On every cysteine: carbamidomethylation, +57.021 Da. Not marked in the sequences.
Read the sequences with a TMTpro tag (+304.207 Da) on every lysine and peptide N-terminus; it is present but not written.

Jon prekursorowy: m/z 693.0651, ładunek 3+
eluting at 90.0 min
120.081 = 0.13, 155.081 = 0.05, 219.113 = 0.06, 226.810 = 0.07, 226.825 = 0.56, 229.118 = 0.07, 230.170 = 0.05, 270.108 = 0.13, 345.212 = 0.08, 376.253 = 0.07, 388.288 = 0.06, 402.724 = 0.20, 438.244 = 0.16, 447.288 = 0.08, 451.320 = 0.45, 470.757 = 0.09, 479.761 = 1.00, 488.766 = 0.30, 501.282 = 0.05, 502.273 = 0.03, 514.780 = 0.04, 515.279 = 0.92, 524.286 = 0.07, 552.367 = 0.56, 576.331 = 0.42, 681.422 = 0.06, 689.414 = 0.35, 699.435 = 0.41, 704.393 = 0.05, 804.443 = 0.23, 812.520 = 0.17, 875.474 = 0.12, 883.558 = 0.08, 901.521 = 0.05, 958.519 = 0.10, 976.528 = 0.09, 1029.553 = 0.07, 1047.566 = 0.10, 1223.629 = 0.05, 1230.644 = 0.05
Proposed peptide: AAEIDATAFALFTK - firm
Mods: only the fixed ones
Chemical formula: C84[13C]14H155N17[15N]4O27
Calculated mass: 2076.1752 Da
Mass error: -0.8 ppm
Share of listed intensity explained: 47%
Backbone bonds with an ion: 13 of 13
Residues the ladder does not order: none
Marked peaks:
120.081 = 0.13 <imm(F)>, 155.081 = 0.05 <?>, 219.113 = 0.06 <internal-AF>, 226.810 = 0.07 <?>, 226.825 = 0.56 <?>, 229.118 = 0.07 <internal-ID>, 230.170 = 0.05 <?>, 270.108 = 0.13 <?>, 345.212 = 0.08 <?>, 376.253 = 0.07 <b1>, 388.288 = 0.06 <?>, 402.724 = 0.20 <?>, 438.244 = 0.16 <?>, 447.288 = 0.08 <b2>, 451.320 = 0.45 <y1>, 470.757 = 0.09 <?>, 479.761 = 1.00 <?>, 488.766 = 0.30 <?>, 501.282 = 0.05 <?>, 502.273 = 0.03 <?>, 514.780 = 0.04 <?>, 515.279 = 0.92 <?>, 524.286 = 0.07 <?>, 552.367 = 0.56 <y2>, 576.331 = 0.42 <b3>, 681.422 = 0.06 <y3-H2O>, 689.414 = 0.35 <b4>, 699.435 = 0.41 <y3>, 704.393 = 0.05 <?>, 804.443 = 0.23 <b5>, 812.520 = 0.17 <y4>, 875.474 = 0.12 <b6>, 883.558 = 0.08 <y5>, 901.521 = 0.05 <?>, 958.519 = 0.10 <b7-H2O>, 976.528 = 0.09 <b7>, 1029.553 = 0.07 <b8-H2O>, 1047.566 = 0.10 <b8>, 1223.629 = 0.05 <?>, 1230.644 = 0.05 <?>

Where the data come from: Cleaved with trypsin. The spectra were recorded on Orbitrap Fusion Lumos.